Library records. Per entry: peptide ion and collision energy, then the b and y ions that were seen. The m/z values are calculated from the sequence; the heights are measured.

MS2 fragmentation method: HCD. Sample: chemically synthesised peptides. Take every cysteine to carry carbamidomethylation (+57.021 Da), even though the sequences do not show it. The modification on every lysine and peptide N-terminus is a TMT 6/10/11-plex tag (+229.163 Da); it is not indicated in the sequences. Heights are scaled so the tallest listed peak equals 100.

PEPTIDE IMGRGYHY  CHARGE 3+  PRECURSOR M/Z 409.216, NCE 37
- [182.081, 61.0] y1
- [319.140, 26.0] y2
- [343.254, 81.0] b1
- [344.212, 100.0] b4 2+
- [372.723, 100.0] b5 2+
- [442.198, 5.0] y7 2+
- [454.255, 59.0] b6 2+
- [474.295, 32.0] b2
- [522.784, 18.0] b7 2+
- [531.316, 35.0] b3
- [744.439, 14.0] b5
- [752.347, 11.0] y6
- [883.388, 16.0] y7
- [907.502, 21.0] b6

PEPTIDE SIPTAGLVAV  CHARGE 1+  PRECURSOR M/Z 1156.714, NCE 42
- [317.202, 100.0] b1
- [430.286, 41.0] b2
- [527.339, 2.0] b3
- [628.387, 7.0] b4
- [699.424, 6.0] b5
- [756.445, 11.0] b6
- [869.529, 2.0] b7

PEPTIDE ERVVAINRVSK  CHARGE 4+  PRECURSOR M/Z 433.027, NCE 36
- [258.161, 47.1] b2 2+
- [357.229, 5.9] b4 2+
- [359.213, 11.8] b1
- [376.276, 23.5] y1
- [389.910, 23.5] b8 3+
- [392.748, 29.4] b5 2+
- [416.764, 17.7] y5 2+
- [449.290, 29.4] b6 2+
- [451.944, 11.8] b10 3+
- [457.631, 11.8] y10 3+
- [463.308, 82.4] y2
- [473.306, 35.3] y6 2+
- [506.311, 23.5] b7 2+
- [508.824, 100.0] y7 2+
- [558.359, 41.2] y8 2+
- [562.376, 29.4] y3
- [607.893, 17.7] y9 2+

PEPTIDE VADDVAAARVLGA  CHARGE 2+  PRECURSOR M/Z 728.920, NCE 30
- [329.239, 75.0] b1
- [400.276, 25.0] b2
- [515.303, 100.0] b3
- [549.809, 50.0] b9 2+
- [630.330, 100.0] b4
- [655.885, 25.0] b11 2+
- [684.396, 25.0] b12 2+
- [827.510, 50.0] y9
- [942.537, 50.0] y10
- [1128.601, 25.0] y12

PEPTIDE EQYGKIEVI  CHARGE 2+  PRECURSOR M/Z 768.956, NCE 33
- [231.170, 3.0] y2
- [359.213, 17.0] b1
- [487.271, 11.0] b2
- [532.811, 17.0] b5 2+
- [589.353, 22.0] b6 2+
- [589.853, 9.0] y8 2+
- [650.335, 7.0] b3
- [653.874, 100.0] b7 2+
- [703.408, 65.0] b8 2+
- [707.356, 2.0] b4
- [887.576, 9.0] y6
- [1050.640, 8.0] y7
- [1064.614, 1.0] b5
- [1178.698, 9.0] y8

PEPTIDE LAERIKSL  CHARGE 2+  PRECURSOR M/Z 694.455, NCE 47
- [343.254, 100.0] b1
- [414.291, 40.6] b2
- [423.292, 4.2] y5 2+
- [543.334, 44.8] b3
- [576.392, 36.5] y3
- [689.476, 17.7] y4
- [699.435, 20.8] b4
- [812.519, 15.6] b5
- [845.577, 7.3] y5
- [1045.657, 14.6] y7

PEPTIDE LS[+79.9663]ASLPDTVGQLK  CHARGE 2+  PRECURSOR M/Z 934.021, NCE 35
- [343.254, 80.0] b1
- [376.276, 100.0] y1
- [489.360, 37.0] y2
- [510.253, 9.0] b2
- [543.821, 2.0] y8 2+
- [581.290, 6.0] b3
- [617.418, 13.0] y3
- [668.322, 7.0] b4
- [674.440, 62.0] y4
- [773.508, 11.0] y5
- [781.406, 9.0] b5
- [874.556, 51.0] y6
- [989.583, 6.0] y7
- [993.486, 7.0] b7
- [1086.636, 88.0] y8
- [1199.720, 12.0] y9
- [1286.752, 12.0] y10
- [1357.789, 13.0] y11

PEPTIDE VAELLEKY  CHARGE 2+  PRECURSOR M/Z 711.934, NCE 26
- [329.239, 59.0] b1
- [400.276, 24.0] b2
- [529.318, 33.0] b3
- [539.339, 48.0] y2
- [621.397, 100.0] b7 2+
- [642.402, 30.0] b4
- [668.382, 32.0] y3
- [755.486, 39.0] b5
- [781.466, 29.0] y4
- [884.529, 41.0] b6
- [894.550, 41.0] y5
- [1023.592, 22.0] y6
- [1094.630, 82.0] y7

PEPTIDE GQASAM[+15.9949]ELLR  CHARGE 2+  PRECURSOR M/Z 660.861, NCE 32
- [175.119, 100.0] y1
- [287.192, 22.0] b1
- [288.203, 9.0] y2
- [401.287, 47.0] y3
- [415.250, 28.0] b2
- [486.287, 23.0] b3
- [517.769, 1.0] y9 2+
- [530.330, 12.0] y4
- [573.319, 23.0] b4
- [644.357, 45.0] b5
- [677.365, 2.0] y5
- [748.402, 3.0] y6
- [791.392, 10.0] b6
- [835.434, 6.0] y7
- [906.471, 8.0] y8
- [920.435, 37.0] b7
- [1033.519, 20.0] b8
- [1034.530, 10.0] y9
- [1146.603, 14.0] b9

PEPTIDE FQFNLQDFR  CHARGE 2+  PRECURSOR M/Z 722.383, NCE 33
- [175.119, 10.0] y1
- [322.187, 100.0] y2
- [377.239, 10.0] b1
- [437.214, 1.0] y3
- [505.297, 14.0] b2
- [652.366, 7.0] b3
- [678.357, 1.0] y5
- [766.409, 16.0] b4
- [792.400, 5.0] y6
- [879.493, 11.0] b5
- [939.468, 7.0] y7
- [1007.551, 8.0] b6
- [1067.527, 12.0] y8
- [1122.578, 62.0] b7

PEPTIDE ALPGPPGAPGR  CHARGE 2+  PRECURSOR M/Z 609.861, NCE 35
- [175.119, 11.0] y1
- [277.656, 1.0] y6 2+
- [301.207, 90.0] b1
- [326.182, 8.0] y7 2+
- [329.193, 12.0] y3
- [400.230, 3.0] y4
- [403.219, 4.0] y9 2+
- [414.291, 94.0] b2
- [457.252, 2.0] y5
- [459.761, 4.0] y10 2+
- [511.344, 3.0] b3
- [554.305, 6.0] y6
- [568.366, 22.0] b4
- [651.357, 10.0] y7
- [665.418, 1.0] b5
- [708.379, 10.0] y8
- [805.432, 100.0] y9
- [819.493, 5.0] b7
- [890.530, 11.0] b8
- [918.516, 13.0] y10
- [1044.604, 2.0] b10